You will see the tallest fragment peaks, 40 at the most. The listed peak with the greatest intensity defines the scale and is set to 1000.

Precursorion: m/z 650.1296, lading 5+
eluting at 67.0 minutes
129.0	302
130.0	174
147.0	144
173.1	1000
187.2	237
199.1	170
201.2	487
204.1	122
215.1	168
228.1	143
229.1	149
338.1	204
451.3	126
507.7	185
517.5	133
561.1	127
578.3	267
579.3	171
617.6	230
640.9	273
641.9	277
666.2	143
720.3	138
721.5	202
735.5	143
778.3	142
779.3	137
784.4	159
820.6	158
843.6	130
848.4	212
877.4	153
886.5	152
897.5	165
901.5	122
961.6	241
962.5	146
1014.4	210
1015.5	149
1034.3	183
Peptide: TVITMAADRGAFIDQSQSLNIHVAEPNYGK
Reliability: 90%
Other candidates: n/a
Modifications: none
Precursor mass error: -0.7 ppm
Intensity explained: 42%
Backbone bonds with an ion: 8 of 29
Observed mass: 3245.612 Da
Order not shown by the fragments: T1-V2, I3-Q17, S18-I21, A24-E25, P26-Y28
Ions assigned:
147.0 y1
204.1 y2
578.3 y5
778.3 y7
877.4 y8
1014.4 y9
721.5 y13++
201.2 b2
129.0 y1-H2O
187.2 y2-NH3
173.1 a2
1015.5 y9 iso1

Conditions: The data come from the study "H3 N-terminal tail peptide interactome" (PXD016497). The biological material was derived from Xenopus laevis. Protein cleavage by trypsin. Instrument = Orbitrap Fusion; fragmentation = HCD. Fragment m/z values are accurate only to about 0.5.